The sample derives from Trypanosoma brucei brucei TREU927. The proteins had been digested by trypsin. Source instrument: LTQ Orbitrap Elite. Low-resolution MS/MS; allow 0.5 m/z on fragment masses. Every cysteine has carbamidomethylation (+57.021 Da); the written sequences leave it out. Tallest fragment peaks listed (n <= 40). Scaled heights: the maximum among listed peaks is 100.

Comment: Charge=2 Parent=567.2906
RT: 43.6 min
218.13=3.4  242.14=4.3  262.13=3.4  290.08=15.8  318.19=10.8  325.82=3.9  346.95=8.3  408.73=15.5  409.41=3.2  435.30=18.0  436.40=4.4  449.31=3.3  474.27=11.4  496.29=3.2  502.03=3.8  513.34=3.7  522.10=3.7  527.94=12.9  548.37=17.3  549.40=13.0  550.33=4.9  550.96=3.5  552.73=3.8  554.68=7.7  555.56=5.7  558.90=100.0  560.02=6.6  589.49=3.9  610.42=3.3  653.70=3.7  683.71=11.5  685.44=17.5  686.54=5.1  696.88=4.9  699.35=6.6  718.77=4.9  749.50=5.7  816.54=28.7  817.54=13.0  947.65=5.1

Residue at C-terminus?
R, arginine.

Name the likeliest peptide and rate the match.
1. WMMHIFIR 99%

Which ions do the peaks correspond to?
290.08 is a2; 318.19 is b2; 408.73 is y6^2; 435.30 is y3; 436.40 is y3 13C; 449.31 is b3; 474.27 is y7^2; 548.37 is y4; 685.44 is y5; 686.54 is y5 13C; 699.35 is b5; 816.54 is y6; 817.54 is y6 13C; 947.65 is y7

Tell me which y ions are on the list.
y3, y4, y5, y6 and y7.